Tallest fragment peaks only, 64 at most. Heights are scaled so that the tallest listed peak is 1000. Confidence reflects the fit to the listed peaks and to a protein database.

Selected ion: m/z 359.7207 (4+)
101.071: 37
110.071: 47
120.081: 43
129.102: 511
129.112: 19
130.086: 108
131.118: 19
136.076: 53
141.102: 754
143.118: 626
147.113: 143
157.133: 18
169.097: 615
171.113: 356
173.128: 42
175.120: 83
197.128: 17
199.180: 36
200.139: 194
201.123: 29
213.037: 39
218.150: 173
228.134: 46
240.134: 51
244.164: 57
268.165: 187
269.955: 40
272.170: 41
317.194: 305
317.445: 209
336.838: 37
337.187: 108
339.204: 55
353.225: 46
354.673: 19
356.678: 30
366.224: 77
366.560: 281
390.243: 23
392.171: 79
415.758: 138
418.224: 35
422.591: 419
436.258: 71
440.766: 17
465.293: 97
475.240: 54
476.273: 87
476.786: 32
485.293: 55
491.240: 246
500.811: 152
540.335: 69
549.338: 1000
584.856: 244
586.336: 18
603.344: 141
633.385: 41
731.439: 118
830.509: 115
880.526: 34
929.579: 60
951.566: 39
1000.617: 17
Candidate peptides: {"VAPAPAVVKKQEAK": "99%"}
Mods: none
Chemical formula: C65H114N18O18
Monoisotopic mass: 1434.8558 Da
Error: -1.5 ppm
Protein: Large ribosomal subunit protein eL8 (RPL7A, P62424)
Residues: 12-25
Protein's organism: Homo sapiens
Measured neutral mass: 1434.854 Da
Identified fragments:
y1	147.113
y2	218.150
y5	603.344
y6	731.439
y6++	366.224
y7	830.509
y7++	415.758
y8	929.579
y8++	465.293
y9	1000.617
y9++	500.811
y10++	549.338
y10+++	366.560
y11++	584.856
y11+++	390.243
y12++	633.385
y12+++	422.591
y12++++	317.194
b2	171.113
b3	268.165
b4	339.204
b5	436.258
y1-H2O	129.102
y1-NH3	130.086
y2-H2O	200.139
y2-NH3	201.123
y10-H2O++	540.335
a2	143.118
int. AP-CO	141.102
int. AP	169.097
int. APA	240.134
int. APAP	337.187
imm(Q)	101.071
y12++++ iso1	317.445

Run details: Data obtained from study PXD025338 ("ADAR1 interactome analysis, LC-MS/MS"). This sample is of Homo sapiens origin. Experimental condition: strain: HEK-293T; material: cells. The protease used was trypsin. Note that the data were acquired on Q Exactive with HCD fragmentation.